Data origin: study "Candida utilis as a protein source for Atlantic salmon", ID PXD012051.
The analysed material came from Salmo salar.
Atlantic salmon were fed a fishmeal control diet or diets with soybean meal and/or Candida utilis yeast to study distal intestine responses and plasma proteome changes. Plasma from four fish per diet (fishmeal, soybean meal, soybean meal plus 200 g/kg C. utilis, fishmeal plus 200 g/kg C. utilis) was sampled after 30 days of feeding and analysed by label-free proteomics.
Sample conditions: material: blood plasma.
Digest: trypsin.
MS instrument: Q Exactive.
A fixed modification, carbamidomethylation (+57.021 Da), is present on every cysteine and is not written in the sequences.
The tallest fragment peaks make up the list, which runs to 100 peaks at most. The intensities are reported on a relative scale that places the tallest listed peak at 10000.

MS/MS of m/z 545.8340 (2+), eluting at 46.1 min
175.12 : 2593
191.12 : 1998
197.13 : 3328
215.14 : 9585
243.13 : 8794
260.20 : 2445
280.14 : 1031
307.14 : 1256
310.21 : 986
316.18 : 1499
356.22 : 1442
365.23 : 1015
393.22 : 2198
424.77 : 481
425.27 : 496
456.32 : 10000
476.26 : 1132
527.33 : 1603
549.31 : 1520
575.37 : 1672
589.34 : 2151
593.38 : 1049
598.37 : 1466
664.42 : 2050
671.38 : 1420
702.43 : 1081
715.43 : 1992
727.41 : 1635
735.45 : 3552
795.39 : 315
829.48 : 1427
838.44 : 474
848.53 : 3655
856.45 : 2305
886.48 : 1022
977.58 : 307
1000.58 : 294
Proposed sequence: LELAAHPVIK
P(correct): 0.99
Modified residues: none
Monoisotopic mass: 1089.6546 Da
Error: -1.1 ppm
Bonds covered: 7 of 9
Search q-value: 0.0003
Neutral mass: 1089.653 Da
Order taken from the database: P7-V8, I9-K10
Ion assignments: 456.32: y(4); 215.14: a(2); 243.13: b(2); 848.53: y(8); 735.45: y(7); 197.13: internal-PV; 260.20: y(2); 393.22: internal-LAAH; 664.42: y(6); 356.22: b(3); 593.38: y(5); 280.14: internal-AAH; 310.21: internal-PVI; 425.27: y(8)(2+) isotope; 424.77: y(8)(2+); 977.58: y(9)